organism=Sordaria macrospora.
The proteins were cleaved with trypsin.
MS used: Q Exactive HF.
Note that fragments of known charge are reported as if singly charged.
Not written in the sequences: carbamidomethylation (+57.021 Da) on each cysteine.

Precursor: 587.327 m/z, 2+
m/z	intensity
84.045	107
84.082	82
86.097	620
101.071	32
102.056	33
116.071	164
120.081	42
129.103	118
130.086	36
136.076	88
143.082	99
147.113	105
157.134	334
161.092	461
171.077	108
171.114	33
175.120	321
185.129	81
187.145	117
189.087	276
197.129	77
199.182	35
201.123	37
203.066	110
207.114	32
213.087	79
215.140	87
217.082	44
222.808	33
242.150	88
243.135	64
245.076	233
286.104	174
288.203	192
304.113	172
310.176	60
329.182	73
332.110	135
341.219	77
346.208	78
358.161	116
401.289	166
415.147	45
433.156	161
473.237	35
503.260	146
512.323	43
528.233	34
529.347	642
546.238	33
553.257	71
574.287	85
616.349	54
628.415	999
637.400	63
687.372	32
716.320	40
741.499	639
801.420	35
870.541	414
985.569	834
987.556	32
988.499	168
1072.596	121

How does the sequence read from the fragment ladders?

The precursor appears at m/z 587.327 with charge 2+; its neutral mass is 1172.639 Da.

y ions: C-terminus first, starting mass water plus a proton (19.018):
y1 175.120: +156.102 = R
y2 288.203: +113.083 = L/I
y3 401.289: +113.086 = L/I
y4 529.347: +128.058 = Q
y5 628.415: +99.068 = V
y6 741.499: +113.084 = L/I
y7 870.541: +129.042 = E
y8 985.569: +115.028 = D
y9 1072.596: +87.027 = S
Mass difference, last y ion to MH+: 101.05 = T

The b ladder begins at 1.007 (a proton) and is read from the N-terminus:
b2 189.087: +188.080 = a gap that fits G + M, or S + T (order open)
b3 304.113: +115.026 = D
b4 433.156: +129.043 = E
b5 546.238: +113.082 = L/I

matched_peptide = TSDELVQIIR; calculated_mass = 1172.640 Da. The masses do not tell L from I, so that choice is not read from the ladders.

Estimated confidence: 99%
Peak annotations:
- y1, 175.12
- y2, 288.20
- y3, 401.29
- y4, 529.35
- y5, 628.42
- y6, 741.50
- y7, 870.54
- y8, 985.57
- y9, 1072.60
- b2, 189.09
- b3, 304.11
- b4, 433.16
- b5, 546.24
- y4-NH3, 512.32
- b2-H2O, 171.08
- b3-H2O, 286.10
- b4-H2O, 415.15
- b5-H2O, 528.23
- a2, 161.09
- internal SD, 203.07
- internal EL-CO, 215.14
- internal DE-CO, 217.08
- internal QI, 242.15
- internal EL, 243.14
- internal DE, 245.08
- internal SDE, 332.11
- internal LVQ, 341.22
- internal DEL, 358.16
- Imm-E-H2O, 84.05
- Imm-L/I, 86.10
- Imm-Q, 101.07
- Imm-E, 102.06